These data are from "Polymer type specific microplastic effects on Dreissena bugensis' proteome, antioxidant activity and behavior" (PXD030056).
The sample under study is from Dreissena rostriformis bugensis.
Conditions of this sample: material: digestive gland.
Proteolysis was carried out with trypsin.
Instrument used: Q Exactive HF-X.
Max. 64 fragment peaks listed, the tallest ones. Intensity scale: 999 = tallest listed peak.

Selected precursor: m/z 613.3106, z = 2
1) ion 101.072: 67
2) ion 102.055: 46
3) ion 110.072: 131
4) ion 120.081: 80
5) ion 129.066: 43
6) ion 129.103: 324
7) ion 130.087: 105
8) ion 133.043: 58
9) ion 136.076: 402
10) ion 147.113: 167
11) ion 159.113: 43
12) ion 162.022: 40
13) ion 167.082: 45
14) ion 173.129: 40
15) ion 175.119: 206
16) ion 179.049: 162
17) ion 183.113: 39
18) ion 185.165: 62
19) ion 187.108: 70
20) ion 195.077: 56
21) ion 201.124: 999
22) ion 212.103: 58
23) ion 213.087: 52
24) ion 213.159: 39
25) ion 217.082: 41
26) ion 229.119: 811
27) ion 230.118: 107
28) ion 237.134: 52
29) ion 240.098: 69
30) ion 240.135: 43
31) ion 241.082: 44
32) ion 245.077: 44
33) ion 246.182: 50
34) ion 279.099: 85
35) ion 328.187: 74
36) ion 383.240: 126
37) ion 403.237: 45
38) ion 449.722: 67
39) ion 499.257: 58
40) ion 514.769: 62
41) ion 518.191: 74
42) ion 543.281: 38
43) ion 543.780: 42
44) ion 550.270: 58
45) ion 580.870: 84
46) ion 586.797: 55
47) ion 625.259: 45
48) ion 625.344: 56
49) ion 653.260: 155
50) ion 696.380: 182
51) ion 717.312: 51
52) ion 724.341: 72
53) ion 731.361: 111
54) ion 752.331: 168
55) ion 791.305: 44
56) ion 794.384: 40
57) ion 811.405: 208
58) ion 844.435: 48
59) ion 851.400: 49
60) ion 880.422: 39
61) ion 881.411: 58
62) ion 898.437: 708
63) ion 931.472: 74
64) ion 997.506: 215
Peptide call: DLVSDANQHVK
Match probability: 0.99
Monoisotopic mass: 1224.6099 Da
Precursor mass error: -2.6 ppm
Intensity explained: 61%
Backbone bonds with an ion: 8 of 10
From protein: Phosphatase PP2A regulatory subunit A/Splicing factor 3B subunit 1-like HEAT repeat domain-containing protein (DPMN_058194, A0A9D4C1Q3)
Order not fixed by the main ion series: D1-L2, N7-Q8
Fragment matches: 147.11 y1 +K; 246.18 y2 +V; 383.24 y3 +H; 625.34 y5 +NQ; 696.38 y6 +A; 811.41 y7 +D; 898.44 y8 +S; 449.72 y8^2; 997.51 y9 +V; 499.26 y9^2; 229.12 b2 +DL; 328.19 b3 +V; 129.10 y1-18; 130.09 y1-17; 794.38 y7-17; 880.42 y8-18; 881.41 y8-17; 201.12 a2; 159.11 int(VS-28); 185.17 int(LV-28); 187.11 int(VS); 213.16 int(LV); 237.13 int(HV); 101.07 Imm-Q; 110.07 Imm-H